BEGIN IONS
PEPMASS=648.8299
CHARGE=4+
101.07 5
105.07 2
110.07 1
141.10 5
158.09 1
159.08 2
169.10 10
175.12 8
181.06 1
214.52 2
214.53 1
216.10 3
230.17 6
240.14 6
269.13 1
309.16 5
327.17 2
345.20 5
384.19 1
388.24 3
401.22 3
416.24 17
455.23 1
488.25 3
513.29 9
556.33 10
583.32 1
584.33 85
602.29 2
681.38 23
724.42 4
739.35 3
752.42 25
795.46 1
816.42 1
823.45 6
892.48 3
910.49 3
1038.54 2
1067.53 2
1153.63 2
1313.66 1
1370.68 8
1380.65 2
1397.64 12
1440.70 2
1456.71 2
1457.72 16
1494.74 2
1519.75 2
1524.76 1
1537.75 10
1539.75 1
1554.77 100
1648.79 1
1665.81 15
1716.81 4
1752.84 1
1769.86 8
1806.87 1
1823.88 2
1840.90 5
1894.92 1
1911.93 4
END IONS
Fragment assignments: 175.12 y1+; 401.22 y3+; 488.25 y4+; 602.29 y5+; 739.35 y6+; 1153.63 y8+; 1313.66 y9+; 1370.68 y10+; 1457.72 y11+; 1554.77 y12+; 1769.86 y14+; 1840.90 y15+; 1911.93 y16+; 345.20 b1+; 416.24 b2+; 513.29 b3+; 584.33 b4+; 681.38 b5+; 752.42 b6+; 823.45 b7+; 910.49 b8+; 1038.54 b9+; 158.09 y1-NH3+; 384.19 y3-NH3+; 1440.70 y11-NH3+; 1537.75 y12-NH3+; 1665.81 y13-NH3+; 1752.84 y14-NH3+; 1823.88 y15-NH3+; 1894.92 y16-NH3+; 892.48 b8-H2O+; 388.24 a2+; 556.33 a4+; 724.42 a6+; 795.46 a7+; 141.10 int AP-CO; 159.08 int AS; 169.10 int AP; 216.10 int SQ; 240.14 int APA; 327.17 int PAAS; 455.23 int PAASQ; 816.42 int PSGC(+57.02)GK(+229.16); 101.07 immonium Q; 110.07 immonium H; 230.17 cleaved tag
Call: (+229.16)-DAPAPAASQPSGC(+57.02)GK(+229.16)HNSPER
P(correct): 0.99
Elemental formula: C102[13C]8H176N32[15N]2O36S
Calculated monoisotopic mass: 2591.2916 Da
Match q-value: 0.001
Protein's organism: Homo sapiens
Observed mass: 2591.290 Da
Residues the ladder does not order: G14-K15, P19-E20

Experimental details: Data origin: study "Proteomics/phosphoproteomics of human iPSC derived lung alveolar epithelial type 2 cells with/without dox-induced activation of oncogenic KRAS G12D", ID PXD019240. Organism of origin: Homo sapiens. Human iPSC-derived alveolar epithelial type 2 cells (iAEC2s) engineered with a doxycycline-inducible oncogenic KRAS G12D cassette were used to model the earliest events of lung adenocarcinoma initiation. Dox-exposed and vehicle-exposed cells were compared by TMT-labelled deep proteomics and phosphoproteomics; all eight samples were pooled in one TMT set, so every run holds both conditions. The proteins underwent trypsin digestion. The experiment used Q Exactive HF-X as its mass spectrometer. Multiply charged fragments may be listed at their singly charged m/z, since the data were charge-deconvoluted.